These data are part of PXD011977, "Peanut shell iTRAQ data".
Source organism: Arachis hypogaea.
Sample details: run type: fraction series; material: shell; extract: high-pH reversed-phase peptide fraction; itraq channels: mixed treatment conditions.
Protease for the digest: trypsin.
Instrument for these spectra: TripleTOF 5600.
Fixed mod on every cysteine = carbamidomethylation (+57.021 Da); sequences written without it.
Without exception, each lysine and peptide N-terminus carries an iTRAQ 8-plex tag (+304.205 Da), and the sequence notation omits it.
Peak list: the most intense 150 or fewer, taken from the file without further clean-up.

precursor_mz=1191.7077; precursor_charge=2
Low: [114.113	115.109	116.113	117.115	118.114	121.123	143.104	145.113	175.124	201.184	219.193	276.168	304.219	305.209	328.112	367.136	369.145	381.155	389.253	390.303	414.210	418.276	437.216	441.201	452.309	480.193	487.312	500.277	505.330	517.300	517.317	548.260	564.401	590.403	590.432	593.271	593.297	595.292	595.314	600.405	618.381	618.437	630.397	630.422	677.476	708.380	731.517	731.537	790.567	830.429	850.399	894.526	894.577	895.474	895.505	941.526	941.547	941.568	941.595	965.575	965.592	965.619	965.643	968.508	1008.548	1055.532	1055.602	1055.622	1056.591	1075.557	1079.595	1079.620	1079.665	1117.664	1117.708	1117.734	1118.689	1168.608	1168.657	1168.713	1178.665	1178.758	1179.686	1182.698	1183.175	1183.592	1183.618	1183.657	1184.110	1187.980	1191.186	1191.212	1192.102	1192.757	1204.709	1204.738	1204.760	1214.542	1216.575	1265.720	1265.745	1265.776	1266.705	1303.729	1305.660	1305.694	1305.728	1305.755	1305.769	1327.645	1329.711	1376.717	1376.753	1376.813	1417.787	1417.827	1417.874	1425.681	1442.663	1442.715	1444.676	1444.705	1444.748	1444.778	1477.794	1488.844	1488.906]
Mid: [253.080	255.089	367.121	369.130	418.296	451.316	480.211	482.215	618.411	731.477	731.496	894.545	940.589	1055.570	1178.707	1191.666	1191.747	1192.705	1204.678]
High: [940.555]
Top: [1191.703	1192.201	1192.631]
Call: ISLLYANVSPDDILLK (confidence 99%)
Elemental formula: C96[13C]14H184N24[15N]2O31; Monoisotopic mass: 2381.4031 Da; Precursor mass error: -1.0 ppm; Cleavages seen: 14 of 15; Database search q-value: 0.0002; Species: Arachis hypogaea; Order taken from the database: P10-D11
Peak identities:
1191.703	prec^2+
1192.201	prec^2+ isotope
451.316	y1
418.296	b1
1192.705	prec^2+ 2nd isotope
731.496	b4
618.411	b3
1178.707	b8
894.545	b5
1204.709	y8
1117.664	y7
505.330	b2
116.113	tag reporter
564.401	y2
305.209	whole tag
1079.620	b7
677.476	y3
790.567	y4
965.592	b6
1265.745	b9
1488.844	y11
600.405	b3-H2O
117.115	tag reporter
1182.698	prec-H2O^2+
1417.827	y10
115.109	tag reporter
328.112	int PDD
118.114	tag reporter
1183.175	prec-NH3^2+
487.312	b2-H2O
114.113	tag reporter
390.303	a1
1183.657	prec-NH3^2+ isotope
1477.794	b11
441.201	int PDDI